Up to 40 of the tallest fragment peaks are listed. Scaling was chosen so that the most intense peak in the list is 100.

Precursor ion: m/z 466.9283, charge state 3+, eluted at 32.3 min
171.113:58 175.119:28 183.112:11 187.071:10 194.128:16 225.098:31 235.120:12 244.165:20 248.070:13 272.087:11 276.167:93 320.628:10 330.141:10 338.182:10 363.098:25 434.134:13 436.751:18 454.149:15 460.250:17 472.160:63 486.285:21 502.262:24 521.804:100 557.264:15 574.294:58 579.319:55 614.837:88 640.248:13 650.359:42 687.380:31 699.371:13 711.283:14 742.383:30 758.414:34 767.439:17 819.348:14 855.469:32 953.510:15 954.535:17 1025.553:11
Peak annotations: [(175.119, "y1"), (276.167, "y2"), (502.262, "y4"), (436.751, "y7++"), (486.285, "y8++"), (521.804, "y9++"), (579.319, "y10++"), (614.837, "y11++"), (650.359, "y12++"), (171.113, "b2"), (742.383, "y6-NH3"), (855.469, "y7-NH3"), (954.535, "y8-NH3"), (187.071, "int AN(deam)")]
Sequences that fit: {"VAAN(deam)AVITRPETR": "99%"}
Modifications: deamidation on N4; Molecular formula: C59H103N19O20; Mass error: +0.3 ppm; Matched intensity: 55%; Bond coverage: 9 of 12; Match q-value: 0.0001; Protein: Serotransferrin (LOC106599563, A0A1S3R1U4); Species: Salmo salar; Residues whose order the peaks leave open: I7-R9, P10-E11

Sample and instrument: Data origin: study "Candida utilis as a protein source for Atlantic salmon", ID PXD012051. Sample origin: Salmo salar. Conditions of this sample: material: blood plasma. Protease: trypsin. The instrument used was Q Exactive.